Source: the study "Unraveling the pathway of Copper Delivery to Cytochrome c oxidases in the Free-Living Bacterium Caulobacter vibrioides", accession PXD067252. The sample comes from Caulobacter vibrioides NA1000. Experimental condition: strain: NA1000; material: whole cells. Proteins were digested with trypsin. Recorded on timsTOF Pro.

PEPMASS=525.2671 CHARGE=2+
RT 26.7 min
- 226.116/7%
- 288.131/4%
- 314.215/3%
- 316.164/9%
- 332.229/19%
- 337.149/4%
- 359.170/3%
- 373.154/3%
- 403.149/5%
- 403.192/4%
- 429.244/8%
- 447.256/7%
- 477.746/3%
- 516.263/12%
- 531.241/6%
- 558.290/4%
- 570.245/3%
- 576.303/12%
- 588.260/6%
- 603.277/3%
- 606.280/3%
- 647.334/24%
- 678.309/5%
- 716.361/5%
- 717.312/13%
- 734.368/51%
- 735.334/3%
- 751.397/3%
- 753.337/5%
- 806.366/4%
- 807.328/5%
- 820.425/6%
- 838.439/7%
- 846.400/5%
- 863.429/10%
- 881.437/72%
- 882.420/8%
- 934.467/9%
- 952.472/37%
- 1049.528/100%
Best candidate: PAFSAEDKGK - 99%
Monoisotopic mass: 1048.5189 Da
Intensity explained: 80%
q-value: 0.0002
Protein: ATP synthase subunit delta (atpH, B8H5I3)
Location: 55-64
Neutral mass: 1048.520 Da
Specificity: one end was not made by the enzyme
Peak identities:
- 226.116/7% = n/a
- 288.131/4% = n/a
- 314.215/3% = n/a
- 316.164/9% = b3
- 332.229/19% = y3
- 337.149/4% = n/a
- 359.170/3% = y7-NH3++
- 373.154/3% = n/a
- 403.149/5% = internal-SAED
- 403.192/4% = b4
- 429.244/8% = y4-H2O
- 447.256/7% = y4
- 477.746/3% = n/a
- 516.263/12% = prec-H2O++
- 531.241/6% = n/a
- 558.290/4% = y5-H2O
- 570.245/3% = n/a
- 576.303/12% = y5
- 588.260/6% = n/a
- 603.277/3% = b6
- 606.280/3% = n/a
- 647.334/24% = y6
- 678.309/5% = n/a
- 716.361/5% = y7-H2O
- 717.312/13% = n/a
- 734.368/51% = y7
- 735.334/3% = n/a
- 751.397/3% = n/a
- 753.337/5% = n/a
- 806.366/4% = n/a
- 807.328/5% = n/a
- 820.425/6% = n/a
- 838.439/7% = n/a
- 846.400/5% = b8
- 863.429/10% = y8-H2O
- 881.437/72% = y8
- 882.420/8% = n/a
- 934.467/9% = y9-H2O
- 952.472/37% = y9
- 1049.528/100% = prec